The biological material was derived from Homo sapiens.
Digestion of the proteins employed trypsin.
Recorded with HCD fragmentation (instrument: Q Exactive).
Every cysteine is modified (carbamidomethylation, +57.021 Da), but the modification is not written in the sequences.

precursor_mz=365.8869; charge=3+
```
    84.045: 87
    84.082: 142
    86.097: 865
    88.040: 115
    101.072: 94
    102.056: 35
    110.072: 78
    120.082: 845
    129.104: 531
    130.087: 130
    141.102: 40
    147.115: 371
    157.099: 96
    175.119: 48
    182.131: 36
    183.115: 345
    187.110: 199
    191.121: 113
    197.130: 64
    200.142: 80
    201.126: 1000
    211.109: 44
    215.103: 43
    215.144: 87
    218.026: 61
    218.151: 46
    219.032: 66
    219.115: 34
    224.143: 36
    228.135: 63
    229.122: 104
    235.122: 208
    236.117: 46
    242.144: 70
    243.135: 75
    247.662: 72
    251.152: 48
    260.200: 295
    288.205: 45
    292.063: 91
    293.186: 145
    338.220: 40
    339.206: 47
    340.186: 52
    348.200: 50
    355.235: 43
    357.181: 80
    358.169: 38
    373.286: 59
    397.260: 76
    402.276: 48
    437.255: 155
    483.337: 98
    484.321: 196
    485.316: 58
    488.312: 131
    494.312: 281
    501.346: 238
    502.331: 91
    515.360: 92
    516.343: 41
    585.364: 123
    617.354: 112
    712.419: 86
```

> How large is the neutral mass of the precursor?
1094.639 Da, where the mass equals 3 times (m/z − 1.00728).

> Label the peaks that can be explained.
86.097 is L/I immonium, 120.082 is F immonium, 129.104 is y1-H2O, 147.115 is y1, 260.200 is y2, 494.312 is y4, 437.255 is b5-H2O, 84.082 is K-NH3 immonium, 130.087 is y1-NH3, 101.072 is a1, 84.045 is Q-NH3 immonium, 712.419 is y6, 200.142 is a2, 110.072 is H immonium, 397.260 is y3, 247.662 is y4++, 228.135 is b2, 348.200 is y6-NH3++, 211.109 is b2-NH3

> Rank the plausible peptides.
QVGVAFPHIK, confident

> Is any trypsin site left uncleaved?
Missed sites: 0.

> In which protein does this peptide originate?
X-ray repair cross-complementing protein 5 (XRCC5, P13010), residues 404 to 413.

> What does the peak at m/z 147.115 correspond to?
m/z 147.115, ion y1, the last residue (K), charge 1+.